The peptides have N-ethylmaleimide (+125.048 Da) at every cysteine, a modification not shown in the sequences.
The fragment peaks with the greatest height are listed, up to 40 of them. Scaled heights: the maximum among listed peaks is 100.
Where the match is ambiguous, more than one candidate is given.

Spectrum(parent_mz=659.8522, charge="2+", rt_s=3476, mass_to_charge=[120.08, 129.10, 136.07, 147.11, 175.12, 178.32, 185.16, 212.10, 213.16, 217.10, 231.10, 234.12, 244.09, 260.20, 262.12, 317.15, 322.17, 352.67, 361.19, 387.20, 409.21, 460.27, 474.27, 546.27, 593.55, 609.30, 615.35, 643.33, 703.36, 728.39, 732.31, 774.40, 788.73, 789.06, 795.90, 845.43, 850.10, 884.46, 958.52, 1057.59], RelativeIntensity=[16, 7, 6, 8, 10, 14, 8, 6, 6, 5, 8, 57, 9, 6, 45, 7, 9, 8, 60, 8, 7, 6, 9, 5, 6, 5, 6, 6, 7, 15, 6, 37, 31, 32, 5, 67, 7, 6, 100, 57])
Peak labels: y1 +K = 147.11, y2 +L = 260.20, y4 +EA = 460.27, y6 +QD = 703.36, y7 +A = 774.40, y8 +A = 845.43, y9 +L = 958.52, y10 +V = 1057.59, b2 +NF = 262.12, b3 +V = 361.19, b4 +L = 474.27, y1-H2O = 129.10, a2 = 234.12, internal VL-CO = 185.16, internal VL = 213.16, internal QD = 244.09, imm. F = 120.08
Peptide candidates:
1. NFVLAAQDEALK | 99%
Molecular formula: C59H95N15O19
Monoisotopic mass: 1317.6929 Da
Mass error: -2.3 ppm
Intensity explained: 70%
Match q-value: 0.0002
Neutral mass: 1317.690 Da
Specificity: one end was not made by the enzyme
Order not fixed by the main ion series: N1-F2, Q7-D8, E9-A10

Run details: The study's record names Yarrowia lipolytica and Rhodotorula toruloides. The sample: strain: IFO0880; material: cells; method: label-free data-dependent acquisition, Orbitrap Fusion Lumos. Protease: trypsin. For these spectra the fragmentation method was HCD.